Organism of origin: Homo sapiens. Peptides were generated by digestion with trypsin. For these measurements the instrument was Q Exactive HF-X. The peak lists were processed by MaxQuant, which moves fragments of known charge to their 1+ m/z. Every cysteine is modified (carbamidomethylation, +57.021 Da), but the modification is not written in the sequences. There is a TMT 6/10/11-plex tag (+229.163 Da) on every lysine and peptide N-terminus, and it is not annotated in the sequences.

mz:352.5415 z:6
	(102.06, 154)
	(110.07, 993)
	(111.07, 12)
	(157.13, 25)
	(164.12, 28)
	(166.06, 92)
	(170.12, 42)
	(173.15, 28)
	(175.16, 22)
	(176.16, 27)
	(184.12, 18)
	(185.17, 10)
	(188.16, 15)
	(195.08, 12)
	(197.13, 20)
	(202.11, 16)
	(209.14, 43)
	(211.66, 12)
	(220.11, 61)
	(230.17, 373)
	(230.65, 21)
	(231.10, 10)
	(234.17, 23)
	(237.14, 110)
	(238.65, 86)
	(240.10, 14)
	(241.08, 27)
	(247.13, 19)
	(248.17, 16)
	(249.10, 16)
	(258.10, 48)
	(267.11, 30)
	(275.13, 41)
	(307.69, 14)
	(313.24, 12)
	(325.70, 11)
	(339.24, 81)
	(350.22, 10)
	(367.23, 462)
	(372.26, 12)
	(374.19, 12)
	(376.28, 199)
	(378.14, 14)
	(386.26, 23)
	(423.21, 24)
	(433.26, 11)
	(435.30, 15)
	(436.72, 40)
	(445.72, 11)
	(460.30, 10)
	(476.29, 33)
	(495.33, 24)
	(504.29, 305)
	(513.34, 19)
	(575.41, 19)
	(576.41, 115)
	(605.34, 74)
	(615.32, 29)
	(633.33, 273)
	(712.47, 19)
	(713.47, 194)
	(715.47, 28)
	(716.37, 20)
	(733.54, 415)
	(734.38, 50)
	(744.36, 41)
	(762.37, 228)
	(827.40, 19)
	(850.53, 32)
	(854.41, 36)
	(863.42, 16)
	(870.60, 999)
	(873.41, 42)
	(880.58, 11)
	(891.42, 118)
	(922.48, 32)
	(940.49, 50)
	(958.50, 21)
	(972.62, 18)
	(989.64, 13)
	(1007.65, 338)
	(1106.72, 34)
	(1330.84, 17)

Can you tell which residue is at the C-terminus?
K = lysine.

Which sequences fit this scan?
HHEEEIVHHKK 0.99

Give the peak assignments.
y1 376.28, y2 733.54, y3 870.60, y4 1007.65, y5 1106.72, b1 367.23, b1++ 184.12, b2 504.29, b3 633.33, b4 762.37, b5 891.42, y4-H2O 989.64, y7-H2O 1330.84, b3-H2O 615.32, b4-H2O 744.36, b5-H2O 873.41, a1 339.24, a2 476.29, a3 605.34, a4 734.38, a5 863.42, internal VH-CO 209.14, internal VH 237.14, internal HH-CO 247.13, internal HE-H2O 249.10, internal HE 267.11, internal HH 275.13, internal IVH 350.22, internal VHH 374.19, internal HK 495.33, immonium E 102.06, immonium H 110.07, tag ion 230.17

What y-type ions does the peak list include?
y1, y2, y3, y4 and y5.

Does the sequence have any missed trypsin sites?
Missed after K10; count 1.